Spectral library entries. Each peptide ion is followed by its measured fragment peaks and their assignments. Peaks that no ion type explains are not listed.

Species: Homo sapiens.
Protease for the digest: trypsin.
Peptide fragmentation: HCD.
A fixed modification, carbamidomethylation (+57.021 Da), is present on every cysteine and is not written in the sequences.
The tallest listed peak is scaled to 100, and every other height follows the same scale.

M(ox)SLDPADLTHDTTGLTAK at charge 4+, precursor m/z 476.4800
129.101 47 y1-H2O
130.085 28 y1-NH3
147.112 40 y1
201.122 16 y2-NH3
218.149 22 y2
235.073 34 b2
284.122 6 int DPA
319.193 20 y3
320.159 5 a3
348.156 24 b3
399.182 9 b4-CH4SO
445.173 24 b4-H2O
463.183 100 b4
472.240 9 y9++
489.298 24 y5
496.238 24 b5-CH4SO
513.759 19 y10-H2O++
542.223 9 b5-H2O
560.236 61 b5
570.301 24 y11-H2O++
570.803 26 y11-H2O++ isotope
627.816 23 y12-H2O++
628.312 43 y12-NH3++
691.394 23 y7
806.424 31 y8
P(correct): 99%

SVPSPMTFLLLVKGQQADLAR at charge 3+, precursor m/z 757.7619
157.098 39 int PS-CO
159.114 95 a2
167.083 6 int PS-H2O
175.120 8 y1
185.094 45 int PS
187.109 22 b2
201.107 18 int PM-CO
229.102 15 int PM
246.158 4 y2
312.140 8 int PMT-H2O
330.151 14 int PMT
359.243 22 y3
362.210 5 int TFL
413.188 6 int PSPM
474.271 7 y4
475.295 4 int TFLL
477.220 8 int PMTF
493.777 18 y9++
514.236 4 int PSPMT
543.310 14 y10++
545.308 10 y5
590.305 13 int PMTFL
599.853 18 y11++
656.398 26 y12++
661.303 5 int PSPMTF
673.367 10 y6
695.728 20 y19+++
703.390 17 int PMTFLL
712.938 25 y13++
786.473 21 y14++
801.427 10 y7
836.997 55 y15++
858.449 84 y8
902.519 20 y16++
942.537 5 y17-NH3++
951.045 100 y17++
986.546 52 y9
994.562 28 y18++
1043.091 57 y19++
1085.615 32 y10
1198.699 23 y11
1311.784 15 y12
1424.873 6 y13
P(correct): 99%